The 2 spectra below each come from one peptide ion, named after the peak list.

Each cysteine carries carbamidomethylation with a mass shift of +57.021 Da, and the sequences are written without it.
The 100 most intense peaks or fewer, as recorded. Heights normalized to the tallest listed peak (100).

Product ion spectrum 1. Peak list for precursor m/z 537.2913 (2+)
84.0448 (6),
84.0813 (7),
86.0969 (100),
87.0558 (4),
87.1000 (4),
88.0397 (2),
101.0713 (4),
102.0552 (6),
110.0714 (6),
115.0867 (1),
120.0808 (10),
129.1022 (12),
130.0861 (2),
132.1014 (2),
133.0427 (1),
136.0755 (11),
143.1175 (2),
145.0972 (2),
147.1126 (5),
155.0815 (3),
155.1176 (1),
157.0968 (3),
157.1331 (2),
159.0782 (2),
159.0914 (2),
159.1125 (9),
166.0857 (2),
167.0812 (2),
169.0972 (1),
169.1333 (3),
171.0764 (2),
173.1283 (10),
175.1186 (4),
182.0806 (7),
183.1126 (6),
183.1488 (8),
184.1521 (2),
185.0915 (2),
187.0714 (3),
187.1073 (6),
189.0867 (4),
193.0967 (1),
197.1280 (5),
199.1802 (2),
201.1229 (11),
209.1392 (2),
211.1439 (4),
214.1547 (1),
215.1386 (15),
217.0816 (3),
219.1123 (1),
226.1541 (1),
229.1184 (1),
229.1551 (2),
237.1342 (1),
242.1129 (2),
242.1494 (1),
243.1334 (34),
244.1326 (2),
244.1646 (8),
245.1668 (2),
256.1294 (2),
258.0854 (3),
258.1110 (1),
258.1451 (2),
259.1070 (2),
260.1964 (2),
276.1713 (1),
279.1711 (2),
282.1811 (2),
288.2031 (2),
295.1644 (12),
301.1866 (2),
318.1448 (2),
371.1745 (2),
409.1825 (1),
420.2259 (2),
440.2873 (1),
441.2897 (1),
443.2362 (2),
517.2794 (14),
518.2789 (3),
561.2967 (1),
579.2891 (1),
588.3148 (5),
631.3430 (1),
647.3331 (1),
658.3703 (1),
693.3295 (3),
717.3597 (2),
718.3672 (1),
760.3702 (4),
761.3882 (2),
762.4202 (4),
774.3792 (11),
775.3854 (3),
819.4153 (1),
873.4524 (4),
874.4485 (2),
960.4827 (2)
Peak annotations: y1 +K at 147.1126; y2 +L at 260.1964; y3 +C at 420.2259; y4 +P at 517.2794; y5 +A at 588.3148; y6 +E at 717.3597; y7 +G at 774.3792; y8 +V at 873.4524; y9 +S at 960.4827; b2 +LS at 201.1229; y1-H2O at 129.1022; y1-NH3 at 130.0861; b2-H2O at 183.1126; b3-H2O at 282.1811; a2 at 173.1283; internal PCL at 371.1745; imm(E-H2O) at 84.0448; imm(K-NH3) at 84.0813; imm(L/I) at 86.0969; imm(E) at 102.0552; imm(C(cam)) at 133.0427; imm(L/I) isotope at 87.1000; y4 isotope at 518.2789; y6 isotope at 718.3672; y7 isotope at 775.3854; y8 isotope at 874.4485
Top candidate: LSVGEAPCLK (0.90)
Modified residues: only the fixed ones; Share of listed intensity explained: 47%; Bond coverage: 9 of 9; Protein's organism: Danio rerio; Residues the ladder does not order: none

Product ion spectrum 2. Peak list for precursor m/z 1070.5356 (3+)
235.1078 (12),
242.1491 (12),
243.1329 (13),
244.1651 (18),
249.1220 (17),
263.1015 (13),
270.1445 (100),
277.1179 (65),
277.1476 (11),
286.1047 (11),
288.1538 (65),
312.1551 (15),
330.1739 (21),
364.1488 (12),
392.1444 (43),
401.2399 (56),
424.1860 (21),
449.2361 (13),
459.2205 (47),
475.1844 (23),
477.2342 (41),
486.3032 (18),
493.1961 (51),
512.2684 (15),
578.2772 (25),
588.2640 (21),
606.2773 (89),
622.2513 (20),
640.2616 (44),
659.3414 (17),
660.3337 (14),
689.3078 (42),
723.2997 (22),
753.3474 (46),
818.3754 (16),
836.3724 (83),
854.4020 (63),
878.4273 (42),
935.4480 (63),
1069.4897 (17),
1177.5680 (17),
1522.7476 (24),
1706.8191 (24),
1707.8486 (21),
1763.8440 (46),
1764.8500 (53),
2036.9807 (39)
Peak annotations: y2 +PK at 244.1651; y4 +NK at 486.3032; y8 at 878.4273; y11 +GEL at 1177.5680; y14 +PTF at 1522.7476; y16 +PS at 1706.8191; y17 +G at 1763.8440; y19 +SW at 2036.9807; b3 +SSI at 288.1538; b4 +I at 401.2399; b3-H2O at 270.1445; internal VAA at 242.1491; y17 isotope at 1764.8500
Top candidate: SSIIVAADDSTISWGPSPTFGELGYGDNKPK (0.90)
Modified residues: none; Share of listed intensity explained: 33%; Bond coverage: 10 of 30; Protein's organism: Danio rerio; Residues the ladder does not order: S1-I3, V5-I12, S13-W14, P16-S17, P18-F20, G21-L23, G24-D27, N28-K29, P30-K31

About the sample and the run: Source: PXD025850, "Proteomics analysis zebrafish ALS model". Organism of origin: Danio rerio. Proteomics of 6 day old zebrafish larvae comparing a stable C9orf72 knockdown line (C9-miR, synthetic miRNA) with wild-type siblings. The study asks how reduced C9orf72 function alters the larval proteome in an ALS/FTD model. The sample: material: whole larvae; time: 6 days post fertilization. Cleavage enzyme: trypsin. Source instrument: Q Exactive.